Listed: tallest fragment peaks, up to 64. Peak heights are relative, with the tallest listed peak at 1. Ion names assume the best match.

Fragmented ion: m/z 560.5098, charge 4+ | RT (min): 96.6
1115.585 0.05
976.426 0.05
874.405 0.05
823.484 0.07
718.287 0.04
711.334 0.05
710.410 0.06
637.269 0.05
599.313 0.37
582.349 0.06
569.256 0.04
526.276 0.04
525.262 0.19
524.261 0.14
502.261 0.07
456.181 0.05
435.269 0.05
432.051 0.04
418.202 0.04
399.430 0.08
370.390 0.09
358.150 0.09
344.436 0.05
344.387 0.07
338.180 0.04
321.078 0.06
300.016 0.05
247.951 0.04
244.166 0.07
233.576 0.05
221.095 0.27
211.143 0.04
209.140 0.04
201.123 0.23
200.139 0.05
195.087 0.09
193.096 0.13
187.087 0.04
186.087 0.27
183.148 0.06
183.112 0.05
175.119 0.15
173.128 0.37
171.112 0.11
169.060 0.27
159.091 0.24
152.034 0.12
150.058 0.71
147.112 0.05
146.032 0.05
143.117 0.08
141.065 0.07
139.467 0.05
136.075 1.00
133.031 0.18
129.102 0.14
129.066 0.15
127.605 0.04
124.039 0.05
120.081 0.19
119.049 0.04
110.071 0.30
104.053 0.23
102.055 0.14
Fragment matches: 147.112: y1 +K, 244.166: y2 +P, 502.261: y5 +GSN, 599.313: y6 +P, 186.087: b2 +GQ, 129.102: y1-H2O, 169.060: b2-NH3, 358.150: YGH internal, 104.053: imm. M, 110.071: imm. H, 136.075: imm. Y
Top candidate: GQYGHVVIDMYPLEPGSNPK, carrying a calcium ion in place of two protons (+37.947 Da) at an undetermined site
Conf.: toss-up, 40%
Precursor neutral mass: 2238.010 Da

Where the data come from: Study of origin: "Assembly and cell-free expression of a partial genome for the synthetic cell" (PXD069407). Sample details: material: cell-free expression reaction (PURE system); time: 16 h at 37 °C; extract: tryptic digest. Digestion was done with trypsin. MS/MS acquired on Q Exactive.